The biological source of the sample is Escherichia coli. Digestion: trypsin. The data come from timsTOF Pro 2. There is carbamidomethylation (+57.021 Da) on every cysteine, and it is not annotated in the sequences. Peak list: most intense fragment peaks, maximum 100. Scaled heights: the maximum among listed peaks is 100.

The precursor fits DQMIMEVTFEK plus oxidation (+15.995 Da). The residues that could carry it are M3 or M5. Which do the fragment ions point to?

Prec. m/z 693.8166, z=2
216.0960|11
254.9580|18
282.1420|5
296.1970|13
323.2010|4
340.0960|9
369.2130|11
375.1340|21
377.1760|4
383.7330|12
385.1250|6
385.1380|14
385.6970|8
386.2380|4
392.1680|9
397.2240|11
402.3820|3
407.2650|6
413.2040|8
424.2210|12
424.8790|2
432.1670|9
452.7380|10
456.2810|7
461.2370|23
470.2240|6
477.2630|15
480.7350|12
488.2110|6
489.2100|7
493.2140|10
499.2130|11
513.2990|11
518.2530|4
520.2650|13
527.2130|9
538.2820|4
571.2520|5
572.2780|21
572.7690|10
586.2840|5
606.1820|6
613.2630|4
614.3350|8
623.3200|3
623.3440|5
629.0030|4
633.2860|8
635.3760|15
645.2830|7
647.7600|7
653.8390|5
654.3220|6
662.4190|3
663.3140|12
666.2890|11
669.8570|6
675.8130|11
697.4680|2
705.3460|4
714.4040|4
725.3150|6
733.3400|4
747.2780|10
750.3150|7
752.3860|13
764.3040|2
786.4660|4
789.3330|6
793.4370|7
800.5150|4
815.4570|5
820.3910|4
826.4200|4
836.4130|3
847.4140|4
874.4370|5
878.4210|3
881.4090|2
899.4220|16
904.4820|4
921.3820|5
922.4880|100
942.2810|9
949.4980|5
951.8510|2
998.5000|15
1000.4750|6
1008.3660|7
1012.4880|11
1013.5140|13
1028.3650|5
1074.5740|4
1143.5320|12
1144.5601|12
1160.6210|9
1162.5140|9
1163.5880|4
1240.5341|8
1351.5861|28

DQMIM(+15.99)EVTFEK, modified at M5. b3 at 375.1340, y7 at 899.4220 and y8 at 1012.4880 can be explained by M5 but not by M3.

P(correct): 0.99
Marked peaks: a2 216.0960, b3 375.1340, b4 488.2110, y9 2+ 572.2780, y5 623.3440, b6-NH3 747.2780, y6 752.3860, b6 764.3040, y7-H2O 881.4090, y7 899.4220, y8 1012.4880, y9 1143.5320, b10 1240.5341